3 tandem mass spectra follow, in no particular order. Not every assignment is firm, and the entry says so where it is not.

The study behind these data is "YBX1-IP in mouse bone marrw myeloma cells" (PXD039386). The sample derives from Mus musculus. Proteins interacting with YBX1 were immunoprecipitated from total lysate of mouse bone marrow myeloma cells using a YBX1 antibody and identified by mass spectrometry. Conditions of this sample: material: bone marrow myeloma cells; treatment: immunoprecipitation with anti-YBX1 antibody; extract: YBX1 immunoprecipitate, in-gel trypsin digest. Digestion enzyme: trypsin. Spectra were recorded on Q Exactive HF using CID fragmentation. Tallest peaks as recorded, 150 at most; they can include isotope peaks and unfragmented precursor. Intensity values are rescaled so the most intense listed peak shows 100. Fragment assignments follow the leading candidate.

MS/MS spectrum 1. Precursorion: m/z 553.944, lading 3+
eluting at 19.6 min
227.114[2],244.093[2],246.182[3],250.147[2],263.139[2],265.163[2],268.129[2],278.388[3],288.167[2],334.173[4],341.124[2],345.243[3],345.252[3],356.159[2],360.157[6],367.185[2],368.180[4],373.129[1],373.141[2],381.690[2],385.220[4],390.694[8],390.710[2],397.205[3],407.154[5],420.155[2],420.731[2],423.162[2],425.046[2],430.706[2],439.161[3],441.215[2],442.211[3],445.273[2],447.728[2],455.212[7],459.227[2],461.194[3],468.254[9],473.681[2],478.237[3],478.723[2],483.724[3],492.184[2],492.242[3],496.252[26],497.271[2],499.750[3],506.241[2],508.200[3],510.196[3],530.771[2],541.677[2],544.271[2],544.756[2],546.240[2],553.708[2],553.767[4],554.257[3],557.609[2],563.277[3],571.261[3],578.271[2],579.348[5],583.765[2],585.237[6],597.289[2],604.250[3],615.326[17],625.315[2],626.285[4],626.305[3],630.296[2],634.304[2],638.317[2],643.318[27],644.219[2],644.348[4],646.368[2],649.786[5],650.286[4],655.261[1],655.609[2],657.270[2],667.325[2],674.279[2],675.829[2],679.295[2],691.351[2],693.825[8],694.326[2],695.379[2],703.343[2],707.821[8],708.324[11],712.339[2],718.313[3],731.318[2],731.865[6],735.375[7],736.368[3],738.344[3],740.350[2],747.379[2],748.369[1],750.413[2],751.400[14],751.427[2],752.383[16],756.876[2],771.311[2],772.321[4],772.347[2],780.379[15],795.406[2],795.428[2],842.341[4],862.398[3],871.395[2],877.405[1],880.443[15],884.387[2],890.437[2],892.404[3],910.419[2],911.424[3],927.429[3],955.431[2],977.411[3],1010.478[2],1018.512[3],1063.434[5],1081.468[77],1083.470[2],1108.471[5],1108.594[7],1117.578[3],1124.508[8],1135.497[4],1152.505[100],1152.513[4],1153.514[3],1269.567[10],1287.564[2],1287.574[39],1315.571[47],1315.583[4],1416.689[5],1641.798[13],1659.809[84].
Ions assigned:
244.093,int(GDA)
246.182,y2
263.139,int(YV)
334.173,int(AYV)
345.252,y3
381.690,b7-H2O++
390.694,b7++
407.154,int(GDAY)
455.212,b8++
468.254,a5
478.237,b5-H2O
483.724,b9++
496.252,b5
579.348,y5
615.326,a6
625.315,b6-H2O
626.285,b6-NH3
643.318,b6
707.821,b13++
708.324,b13++ iso1
731.865,y13++
751.400,y7
752.383,a7
780.379,b7
880.443,y8
892.404,b8-NH3
1081.468,b10
1124.508,a11
1135.497,b11-NH3
1152.505,b11
1153.514,b11 iso1
1287.574,a12
1315.571,b12
1659.809,prec
Assignment: QS[-18.0106]IGQFHEGDAYVVK 85%
Bonds covered: 10 of 14 | Precursor neutral mass: 1658.810 Da

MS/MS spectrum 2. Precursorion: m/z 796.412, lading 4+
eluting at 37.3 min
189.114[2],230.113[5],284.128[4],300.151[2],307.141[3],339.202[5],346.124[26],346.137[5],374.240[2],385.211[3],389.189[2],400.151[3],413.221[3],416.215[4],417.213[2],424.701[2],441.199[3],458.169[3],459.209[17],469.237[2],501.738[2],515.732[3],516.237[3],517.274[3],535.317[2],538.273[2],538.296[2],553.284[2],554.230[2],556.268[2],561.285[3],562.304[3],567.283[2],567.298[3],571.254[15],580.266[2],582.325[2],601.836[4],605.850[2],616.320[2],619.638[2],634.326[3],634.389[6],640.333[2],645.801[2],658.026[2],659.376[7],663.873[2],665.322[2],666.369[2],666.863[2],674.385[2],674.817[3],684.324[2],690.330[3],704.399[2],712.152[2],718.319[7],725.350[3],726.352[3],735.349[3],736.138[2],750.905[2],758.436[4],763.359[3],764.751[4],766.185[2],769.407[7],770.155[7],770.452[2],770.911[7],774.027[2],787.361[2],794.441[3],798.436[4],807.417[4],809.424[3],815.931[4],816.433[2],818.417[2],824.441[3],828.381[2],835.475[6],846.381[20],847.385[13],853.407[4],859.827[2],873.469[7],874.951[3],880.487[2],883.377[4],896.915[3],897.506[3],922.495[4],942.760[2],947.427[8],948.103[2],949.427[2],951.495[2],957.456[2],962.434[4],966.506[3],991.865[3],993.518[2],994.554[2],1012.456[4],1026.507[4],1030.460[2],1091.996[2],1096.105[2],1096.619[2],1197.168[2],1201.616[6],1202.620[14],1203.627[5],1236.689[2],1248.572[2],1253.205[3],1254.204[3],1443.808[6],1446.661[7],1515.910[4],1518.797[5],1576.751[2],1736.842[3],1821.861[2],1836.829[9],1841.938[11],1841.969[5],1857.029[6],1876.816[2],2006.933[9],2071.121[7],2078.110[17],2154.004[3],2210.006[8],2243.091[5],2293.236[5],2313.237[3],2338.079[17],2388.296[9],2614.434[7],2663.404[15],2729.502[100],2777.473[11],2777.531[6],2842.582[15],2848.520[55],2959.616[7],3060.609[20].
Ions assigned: no assignments
Assignment: unknown
Precursor neutral mass: 3181.619 Da

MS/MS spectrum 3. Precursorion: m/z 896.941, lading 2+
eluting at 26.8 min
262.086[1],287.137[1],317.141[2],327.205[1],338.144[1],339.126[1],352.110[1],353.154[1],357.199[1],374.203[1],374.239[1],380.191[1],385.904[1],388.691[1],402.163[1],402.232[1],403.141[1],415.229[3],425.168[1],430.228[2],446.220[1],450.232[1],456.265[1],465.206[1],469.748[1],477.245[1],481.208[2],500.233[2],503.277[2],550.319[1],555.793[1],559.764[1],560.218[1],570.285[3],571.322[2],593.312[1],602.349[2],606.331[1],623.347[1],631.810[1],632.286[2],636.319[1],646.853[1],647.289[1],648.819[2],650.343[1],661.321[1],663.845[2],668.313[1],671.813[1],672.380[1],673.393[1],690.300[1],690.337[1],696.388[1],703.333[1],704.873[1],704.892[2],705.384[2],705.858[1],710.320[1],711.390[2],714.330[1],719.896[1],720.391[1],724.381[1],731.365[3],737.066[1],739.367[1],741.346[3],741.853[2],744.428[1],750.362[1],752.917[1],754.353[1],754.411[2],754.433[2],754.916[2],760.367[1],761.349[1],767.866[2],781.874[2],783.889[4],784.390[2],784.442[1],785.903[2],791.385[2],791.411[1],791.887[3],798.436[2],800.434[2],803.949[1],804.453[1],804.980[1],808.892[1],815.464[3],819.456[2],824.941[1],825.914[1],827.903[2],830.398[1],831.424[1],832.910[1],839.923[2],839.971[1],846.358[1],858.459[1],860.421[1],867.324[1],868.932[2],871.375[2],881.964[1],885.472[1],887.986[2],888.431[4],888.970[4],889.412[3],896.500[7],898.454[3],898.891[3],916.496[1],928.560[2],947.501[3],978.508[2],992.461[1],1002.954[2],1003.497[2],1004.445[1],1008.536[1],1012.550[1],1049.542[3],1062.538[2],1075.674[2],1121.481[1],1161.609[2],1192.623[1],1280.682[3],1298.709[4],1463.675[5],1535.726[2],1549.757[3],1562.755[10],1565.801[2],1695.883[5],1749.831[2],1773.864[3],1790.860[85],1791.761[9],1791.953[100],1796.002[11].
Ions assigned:
415.229,y4
571.322,y5
672.380,y6
808.892,y14-H2O++
819.456,y7
846.358,b8
888.431,prec-NH3++
947.501,y8
1062.538,y9
1121.481,b10
1161.609,y10
Assignment: GTSEAWVDQFTRPGNK 55%
Precursor neutral mass: 1791.867 Da